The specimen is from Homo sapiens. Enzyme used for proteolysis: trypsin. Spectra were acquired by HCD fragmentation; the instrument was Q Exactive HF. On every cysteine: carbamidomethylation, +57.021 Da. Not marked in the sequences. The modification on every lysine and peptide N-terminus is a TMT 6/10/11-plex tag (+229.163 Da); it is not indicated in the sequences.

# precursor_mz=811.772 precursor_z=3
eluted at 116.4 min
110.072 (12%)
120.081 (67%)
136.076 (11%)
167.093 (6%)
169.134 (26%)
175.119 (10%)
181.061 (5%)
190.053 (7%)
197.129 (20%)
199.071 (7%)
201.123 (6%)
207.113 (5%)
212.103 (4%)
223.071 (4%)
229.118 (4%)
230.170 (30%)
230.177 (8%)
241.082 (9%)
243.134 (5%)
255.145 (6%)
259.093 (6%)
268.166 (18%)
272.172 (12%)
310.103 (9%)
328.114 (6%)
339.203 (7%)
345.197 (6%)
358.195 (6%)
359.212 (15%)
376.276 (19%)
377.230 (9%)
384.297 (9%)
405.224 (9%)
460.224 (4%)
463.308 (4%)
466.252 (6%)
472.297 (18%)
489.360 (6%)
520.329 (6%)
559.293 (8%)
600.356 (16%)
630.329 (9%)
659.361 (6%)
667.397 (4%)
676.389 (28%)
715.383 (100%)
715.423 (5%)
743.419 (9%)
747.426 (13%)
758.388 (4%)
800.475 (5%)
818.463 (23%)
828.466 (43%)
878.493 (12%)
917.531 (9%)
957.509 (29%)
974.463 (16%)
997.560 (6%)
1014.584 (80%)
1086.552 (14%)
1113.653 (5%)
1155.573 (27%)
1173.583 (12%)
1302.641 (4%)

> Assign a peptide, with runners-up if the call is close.
EIQDLEESFVPVAAPLGHPR (0.99)

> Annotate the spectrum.
mz,ion
175.12,y1
272.17,y2
466.25,y4
676.39,y6
747.43,y7
818.46,y8
917.53,y9
1014.58,y10
1113.65,y11
359.21,b1
472.30,b2
600.36,b3
715.38,b4
828.47,b5
957.51,b6
1086.55,b7
1173.58,b8
255.15,y2-NH3
659.36,y6-NH3
997.56,y10-NH3
1155.57,b8-H2O
1302.64,b9-H2O
800.48,a5
169.13,internal-VP-CO
197.13,internal-VP
201.12,internal-DL-CO
229.12,internal-DL
241.08,internal-EE-H2O
243.13,internal-LE
259.09,internal-EE
268.17,internal-PVA
339.20,internal-PVAA
405.22,internal-PLGH
110.07,imm. H
120.08,imm. F
230.17,tag ion

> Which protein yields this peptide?
Neugrin (NGRN, Q9NPE2), residues 213 to 232.

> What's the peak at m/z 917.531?
That's y9 at m/z 917.531, in other words the last 9 residues (VAAPLGHPR), charge 1+.